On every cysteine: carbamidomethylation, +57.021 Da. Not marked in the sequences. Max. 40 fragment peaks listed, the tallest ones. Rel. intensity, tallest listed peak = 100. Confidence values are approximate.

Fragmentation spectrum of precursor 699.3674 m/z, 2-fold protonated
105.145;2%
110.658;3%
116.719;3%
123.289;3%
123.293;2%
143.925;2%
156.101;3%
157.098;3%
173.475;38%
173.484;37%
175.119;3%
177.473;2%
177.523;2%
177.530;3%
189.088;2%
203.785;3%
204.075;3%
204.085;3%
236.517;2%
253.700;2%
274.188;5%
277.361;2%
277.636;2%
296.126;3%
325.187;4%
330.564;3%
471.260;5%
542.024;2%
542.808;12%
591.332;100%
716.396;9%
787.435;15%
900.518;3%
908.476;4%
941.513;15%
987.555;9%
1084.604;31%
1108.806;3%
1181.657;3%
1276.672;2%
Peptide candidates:
* DTPPSIALEAEVR - 0.99
Mods: none; Formula: C60H100N16O22; Calculated mass: 1396.7198 Da; Matched intensity: 55%; Backbone bonds with an ion: 8 of 12; From protein: Cyclic pyranopterin monophosphate synthase (moaC, Q72FC5); Position in protein: 95-107; Organism: Nitratidesulfovibrio vulgaris; Precursor neutral mass: 1396.720 Da
Assignments:
175.119: y1
189.088: a2
274.188: y2
296.126: b3-H2O
542.808: y10(2+)
591.332: y11(2+)
716.396: y6
787.435: y7
900.518: y8
987.555: y9
1084.604: y10
1181.657: y11

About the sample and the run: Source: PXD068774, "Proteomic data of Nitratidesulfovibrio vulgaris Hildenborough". Taxonomy: Nitratidesulfovibrio vulgaris str. Hildenborough. Cell pellets freeze-thaw lysed, deoxycholate, DTT/IAA, in-solution trypsin digestion, BSA spike, C18 ziptip desalting; nanoLC C18 120-min gradient, Orbitrap Fusion positive mode, CID MS2 in ion trap, label-free. Sample conditions: strain: Hildenborough DSM 644; material: whole cell pellet; treatment: no sulfamethoxazole; dose: 0 µM; medium: hydrogen, acetate, sulfate; time: day 31, late stationary phase; extract: tryptic digest of crude extract. Digestion protease: trypsin. Data were collected with HCD fragmentation on Orbitrap Fusion.